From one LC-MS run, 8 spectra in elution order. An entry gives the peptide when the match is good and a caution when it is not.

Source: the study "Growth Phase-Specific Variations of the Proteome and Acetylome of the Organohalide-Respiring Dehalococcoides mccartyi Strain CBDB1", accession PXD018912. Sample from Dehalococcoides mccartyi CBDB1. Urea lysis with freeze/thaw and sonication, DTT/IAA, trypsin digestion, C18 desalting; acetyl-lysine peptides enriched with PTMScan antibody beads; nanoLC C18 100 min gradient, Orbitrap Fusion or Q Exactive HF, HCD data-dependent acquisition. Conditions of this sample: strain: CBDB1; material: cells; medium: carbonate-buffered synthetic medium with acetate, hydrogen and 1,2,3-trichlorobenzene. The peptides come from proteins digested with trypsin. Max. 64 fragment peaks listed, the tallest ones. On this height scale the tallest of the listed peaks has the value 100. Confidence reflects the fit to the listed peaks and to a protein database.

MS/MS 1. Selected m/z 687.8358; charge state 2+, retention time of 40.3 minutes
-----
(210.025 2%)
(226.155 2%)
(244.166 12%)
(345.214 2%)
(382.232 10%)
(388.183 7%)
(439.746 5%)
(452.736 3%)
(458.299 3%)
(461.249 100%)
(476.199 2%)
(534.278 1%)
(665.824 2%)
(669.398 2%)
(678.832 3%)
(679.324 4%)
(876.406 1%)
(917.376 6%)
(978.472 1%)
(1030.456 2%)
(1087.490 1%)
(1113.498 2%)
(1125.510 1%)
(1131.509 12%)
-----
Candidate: NREPSW[+31.9898]DITPK, 35%
Observed mass: 1373.657 Da
Annotation: 244.166 y2, 345.214 y3, 458.299 y4, 917.376 b7, 1030.456 b8, 1131.509 b9, 226.155 y2-H2O, 1087.490 y9-NH3, 1113.498 b9-H2O, 678.832 precursor-H2O 2+, 679.324 precursor-NH3 2+

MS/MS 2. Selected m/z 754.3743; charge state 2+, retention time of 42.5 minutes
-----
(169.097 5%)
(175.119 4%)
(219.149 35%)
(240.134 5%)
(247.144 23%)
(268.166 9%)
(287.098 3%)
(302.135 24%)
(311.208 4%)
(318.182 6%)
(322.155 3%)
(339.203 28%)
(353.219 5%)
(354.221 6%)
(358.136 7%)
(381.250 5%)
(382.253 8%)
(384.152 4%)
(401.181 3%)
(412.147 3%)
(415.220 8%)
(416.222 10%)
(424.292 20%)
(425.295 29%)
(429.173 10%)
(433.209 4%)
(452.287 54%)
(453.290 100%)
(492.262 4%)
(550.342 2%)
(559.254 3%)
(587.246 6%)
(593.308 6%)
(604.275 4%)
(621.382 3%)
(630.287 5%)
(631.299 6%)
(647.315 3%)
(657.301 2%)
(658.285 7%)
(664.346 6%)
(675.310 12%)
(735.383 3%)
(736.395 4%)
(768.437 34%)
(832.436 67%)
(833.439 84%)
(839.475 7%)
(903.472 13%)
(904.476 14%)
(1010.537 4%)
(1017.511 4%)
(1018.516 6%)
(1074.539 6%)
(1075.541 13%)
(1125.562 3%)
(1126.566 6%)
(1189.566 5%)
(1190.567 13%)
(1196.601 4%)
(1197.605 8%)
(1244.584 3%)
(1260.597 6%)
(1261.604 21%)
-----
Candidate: FVADGNAPAATAVM[+15.9949]R isolated at M+1, 99%
Bond coverage: 12 of 14
Observed mass: 1506.734 Da (M+1 peak)
Annotation: 175.119 y1, 322.155 y2, 492.262 y4, 593.308 y5, 664.346 y6, 735.383 y7, 832.436 y8, 903.472 y9, 1017.511 y10, 1074.539 y11, 1189.566 y12, 1260.597 y13, 247.144 b2, 318.182 b3, 433.209 b4, 604.275 b6, 675.310 b7, 647.315 y6-NH3, 768.437 y8-CH4SO, 839.475 y9-CH4SO, 1010.537 y11-CH4SO, 1125.562 y12-CH4SO, 1196.601 y13-CH4SO, 587.246 b6-NH3, 657.301 b7-H2O, 658.285 b7-NH3, 219.149 a2, 240.134 internal APA, 287.098 internal DGN, 358.136 internal ADGN, 833.439 y8 M+1, 904.476 y9 M+1, 1018.516 y10 M+1, 1075.541 y11 M+1, 1126.566 y12-CH4SO M+1, 1190.567 y12 M+1, 1197.605 y13-CH4SO M+1, 1261.604 y13 M+1

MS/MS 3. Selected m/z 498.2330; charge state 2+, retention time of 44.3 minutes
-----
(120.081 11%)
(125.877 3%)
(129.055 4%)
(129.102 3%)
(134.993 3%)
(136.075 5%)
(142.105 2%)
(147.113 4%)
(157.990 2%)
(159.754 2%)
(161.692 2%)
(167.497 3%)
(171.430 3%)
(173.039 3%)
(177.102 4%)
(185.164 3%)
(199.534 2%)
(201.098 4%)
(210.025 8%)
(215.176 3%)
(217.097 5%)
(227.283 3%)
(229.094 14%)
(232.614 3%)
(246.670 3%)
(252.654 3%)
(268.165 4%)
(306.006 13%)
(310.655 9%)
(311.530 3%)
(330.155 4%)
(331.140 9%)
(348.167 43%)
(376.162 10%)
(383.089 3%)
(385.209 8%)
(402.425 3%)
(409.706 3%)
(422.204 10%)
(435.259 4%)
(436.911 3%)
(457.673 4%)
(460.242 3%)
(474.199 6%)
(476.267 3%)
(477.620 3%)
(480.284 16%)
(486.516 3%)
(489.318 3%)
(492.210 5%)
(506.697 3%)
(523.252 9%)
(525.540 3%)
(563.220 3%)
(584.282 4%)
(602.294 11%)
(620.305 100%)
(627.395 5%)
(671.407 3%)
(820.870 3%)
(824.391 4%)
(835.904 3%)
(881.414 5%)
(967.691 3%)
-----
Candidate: GGGGFPTGW[+31.9898]K, 90%
Error: +0.6 ppm
Bond coverage: 7 of 9
Observed mass: 994.451 Da
Annotation: 147.113 y1, 422.204 y3, 523.252 y4, 620.305 y5, 310.655 y5 2+, 824.391 y7, 881.414 y8, 229.094 b4, 376.162 b5, 129.102 y1-H2O, 602.294 y5-H2O, 201.098 a4, 348.167 a5, 474.199 internal PTGW[+31.9898], 120.081 Imm-F

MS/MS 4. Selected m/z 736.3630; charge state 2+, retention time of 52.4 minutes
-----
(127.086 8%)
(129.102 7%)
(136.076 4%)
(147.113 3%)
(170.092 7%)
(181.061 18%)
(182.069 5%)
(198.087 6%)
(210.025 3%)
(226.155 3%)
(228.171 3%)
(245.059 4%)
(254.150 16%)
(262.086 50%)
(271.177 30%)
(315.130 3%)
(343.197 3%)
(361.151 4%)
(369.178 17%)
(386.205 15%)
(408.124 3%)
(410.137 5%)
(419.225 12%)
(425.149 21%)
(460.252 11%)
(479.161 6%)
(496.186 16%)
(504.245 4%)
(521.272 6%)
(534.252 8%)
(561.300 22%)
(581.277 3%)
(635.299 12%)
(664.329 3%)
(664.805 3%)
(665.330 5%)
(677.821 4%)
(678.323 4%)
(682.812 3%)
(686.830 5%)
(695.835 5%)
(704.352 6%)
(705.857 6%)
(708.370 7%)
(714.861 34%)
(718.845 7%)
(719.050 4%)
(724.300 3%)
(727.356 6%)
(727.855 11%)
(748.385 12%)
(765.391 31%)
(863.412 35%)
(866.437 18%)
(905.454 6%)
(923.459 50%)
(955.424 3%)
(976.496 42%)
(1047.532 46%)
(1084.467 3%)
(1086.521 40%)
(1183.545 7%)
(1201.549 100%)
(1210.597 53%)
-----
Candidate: VK[+43.0058]DYGTGFTGREV, 50%; [+43.0058]-VKDYGTGFTGREV, 40%
The fragments leave the site open.
Observed mass: 1470.711 Da
Annotation, assuming the first: 460.252 y4, 561.300 y5, 708.370 y6, 765.391 y7, 866.437 y8, 923.459 y9, 1086.521 y10, 1201.549 y11, 686.830 y12 2+, 271.177 b2, 386.205 b3, 677.821 b12 2+, 905.454 y9-H2O, 1183.545 y11-H2O, 254.150 b2-NH3, 369.178 b3-NH3, 727.356 precursor-H2O 2+, 727.855 precursor-NH3 2+, 136.076 Imm-Y, 678.323 b12 2+ M+1

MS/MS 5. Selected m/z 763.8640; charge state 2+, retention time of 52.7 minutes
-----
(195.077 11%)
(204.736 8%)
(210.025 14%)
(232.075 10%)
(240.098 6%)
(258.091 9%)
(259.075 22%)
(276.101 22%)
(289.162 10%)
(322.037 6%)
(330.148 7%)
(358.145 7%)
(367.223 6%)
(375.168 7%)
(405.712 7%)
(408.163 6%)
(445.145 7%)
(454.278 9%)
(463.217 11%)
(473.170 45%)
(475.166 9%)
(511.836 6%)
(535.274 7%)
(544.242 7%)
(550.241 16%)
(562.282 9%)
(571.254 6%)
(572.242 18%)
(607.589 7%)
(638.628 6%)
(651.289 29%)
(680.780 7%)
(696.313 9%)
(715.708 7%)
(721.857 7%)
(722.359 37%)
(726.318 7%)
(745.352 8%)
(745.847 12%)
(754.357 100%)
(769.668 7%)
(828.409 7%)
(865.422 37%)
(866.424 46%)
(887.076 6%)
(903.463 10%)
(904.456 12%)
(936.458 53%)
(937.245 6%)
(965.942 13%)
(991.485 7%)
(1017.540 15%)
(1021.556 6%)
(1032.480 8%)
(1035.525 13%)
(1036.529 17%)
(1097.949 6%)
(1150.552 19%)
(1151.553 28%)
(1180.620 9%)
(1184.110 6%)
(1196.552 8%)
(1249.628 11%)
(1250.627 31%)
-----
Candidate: QM[+15.9949]VDVATLTGAC[+57.0215]SR isolated at M+2, 99%
Bond coverage: 7 of 13
Observed mass: 1525.713 Da (M+2 peak)
Annotation: 550.241 y5, 651.289 y6, 865.422 y8, 936.458 y9, 1035.525 y10, 1150.552 y11, 1249.628 y12, 276.101 b2, 375.168 b3, 258.091 b2-H2O, 259.075 b2-NH3, 358.145 b3-NH3, 473.170 b4-NH3, 571.254 b5-H2O, 572.242 b5-NH3, 232.075 internal AC[+57.0215], 866.424 y8 M+1, 1036.529 y10 M+1, 1151.553 y11 M+1, 1250.627 y12 M+1

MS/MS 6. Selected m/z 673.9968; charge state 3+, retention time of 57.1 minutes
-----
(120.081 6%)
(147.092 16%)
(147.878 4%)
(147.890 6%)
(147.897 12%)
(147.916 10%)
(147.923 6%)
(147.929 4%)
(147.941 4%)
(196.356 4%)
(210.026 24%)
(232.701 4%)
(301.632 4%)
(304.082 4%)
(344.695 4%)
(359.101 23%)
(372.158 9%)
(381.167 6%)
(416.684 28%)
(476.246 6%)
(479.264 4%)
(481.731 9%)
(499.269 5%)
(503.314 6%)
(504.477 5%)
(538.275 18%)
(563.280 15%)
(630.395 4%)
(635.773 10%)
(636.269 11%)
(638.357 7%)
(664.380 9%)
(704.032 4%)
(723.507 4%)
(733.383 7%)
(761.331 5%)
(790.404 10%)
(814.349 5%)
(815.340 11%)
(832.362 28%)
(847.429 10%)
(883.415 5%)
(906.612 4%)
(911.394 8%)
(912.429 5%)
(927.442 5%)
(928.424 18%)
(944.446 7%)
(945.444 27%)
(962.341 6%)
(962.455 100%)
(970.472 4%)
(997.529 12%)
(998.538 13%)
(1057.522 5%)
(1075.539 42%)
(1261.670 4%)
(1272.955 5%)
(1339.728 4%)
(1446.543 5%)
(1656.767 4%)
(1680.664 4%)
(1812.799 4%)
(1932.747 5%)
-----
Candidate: LM[+15.9949]NNGTNALIN[+0.9840]GGGLSETAR, 90%
Error: -0.3 ppm
Bond coverage: 9 of 19
Observed mass: 2018.969 Da
Annotation: 476.246 y4, 563.280 y5, 733.383 y7, 790.404 y8, 847.429 y9, 962.455 y10, 481.731 y10 2+, 1075.539 y11, 538.275 y11 2+, 761.331 b7, 832.362 b8, 945.444 b9, 944.446 y10-H2O, 1057.522 y11-H2O, 814.349 b8-H2O, 815.340 b8-NH3, 927.442 b9-H2O, 928.424 b9-NH3, 1656.767 b17-NH3

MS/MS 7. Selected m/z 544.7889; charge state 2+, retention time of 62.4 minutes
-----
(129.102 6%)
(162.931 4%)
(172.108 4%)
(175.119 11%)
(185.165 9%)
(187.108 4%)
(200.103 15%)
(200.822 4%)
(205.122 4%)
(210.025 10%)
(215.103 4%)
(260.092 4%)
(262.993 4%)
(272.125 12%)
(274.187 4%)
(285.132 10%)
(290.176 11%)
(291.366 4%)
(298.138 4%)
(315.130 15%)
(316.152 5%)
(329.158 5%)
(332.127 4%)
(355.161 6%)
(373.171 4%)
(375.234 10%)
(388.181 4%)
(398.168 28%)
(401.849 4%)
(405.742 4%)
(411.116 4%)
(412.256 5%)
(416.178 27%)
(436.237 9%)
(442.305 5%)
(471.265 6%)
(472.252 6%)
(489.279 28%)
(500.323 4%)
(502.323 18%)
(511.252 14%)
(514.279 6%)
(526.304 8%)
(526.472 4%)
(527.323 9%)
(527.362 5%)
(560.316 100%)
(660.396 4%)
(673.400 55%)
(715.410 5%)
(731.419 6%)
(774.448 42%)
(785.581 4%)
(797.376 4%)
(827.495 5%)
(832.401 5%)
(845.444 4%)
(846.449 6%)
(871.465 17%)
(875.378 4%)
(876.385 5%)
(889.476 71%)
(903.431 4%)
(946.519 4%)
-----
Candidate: [+43.0058]-GVDTLANTVR, 85%
Error: +1.0 ppm
Bond coverage: 8 of 9
Observed mass: 1087.563 Da
Annotation: 175.119 y1, 274.187 y2, 375.234 y3, 489.279 y4, 560.316 y5, 673.400 y6, 774.448 y7, 889.476 y8, 200.103 b2, 315.130 b3, 416.178 b4, 471.265 y4-H2O, 472.252 y4-NH3, 871.465 y8-H2O, 436.237 y8-H2O 2+, 398.168 b4-H2O, 511.252 b5-H2O, 797.376 b8-H2O, 172.108 a2, 388.181 a4, 187.108 internal VD-CO, 215.103 internal VD, 298.138 internal VDT-H2O, 316.152 internal VDT

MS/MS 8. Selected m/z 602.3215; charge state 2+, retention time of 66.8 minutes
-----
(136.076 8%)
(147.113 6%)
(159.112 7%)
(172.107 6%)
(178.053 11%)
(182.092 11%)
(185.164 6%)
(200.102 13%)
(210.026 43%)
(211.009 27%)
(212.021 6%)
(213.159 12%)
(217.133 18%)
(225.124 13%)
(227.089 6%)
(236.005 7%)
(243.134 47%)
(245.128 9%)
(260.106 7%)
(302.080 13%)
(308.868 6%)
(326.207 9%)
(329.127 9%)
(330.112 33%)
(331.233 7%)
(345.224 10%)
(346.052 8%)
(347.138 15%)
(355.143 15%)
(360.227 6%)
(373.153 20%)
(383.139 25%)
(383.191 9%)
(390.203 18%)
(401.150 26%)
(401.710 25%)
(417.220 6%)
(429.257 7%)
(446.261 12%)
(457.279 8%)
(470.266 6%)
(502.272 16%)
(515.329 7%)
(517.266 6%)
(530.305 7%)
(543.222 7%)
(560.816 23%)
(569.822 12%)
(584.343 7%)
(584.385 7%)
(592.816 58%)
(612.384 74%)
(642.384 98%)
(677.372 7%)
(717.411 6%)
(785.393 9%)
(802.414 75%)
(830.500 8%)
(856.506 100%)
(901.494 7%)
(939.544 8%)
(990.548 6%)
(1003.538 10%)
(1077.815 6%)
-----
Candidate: QAM[+15.9949]PFPGILGR isolated at M+1, 98%
Bond coverage: 5 of 10
Observed mass: 1202.628 Da (M+1 peak)
Annotation: 345.224 y3, 515.329 y5, 612.384 y6, 856.506 y8, 1003.538 y9, 502.272 y9 2+, 200.102 b2, 347.138 b3, 939.544 y9-CH4SO, 182.092 b2-H2O, 329.127 b3-H2O, 330.112 b3-NH3, 172.107 a2, 569.822 precursor-CH4SO 2+, 592.816 precursor-H2O 2+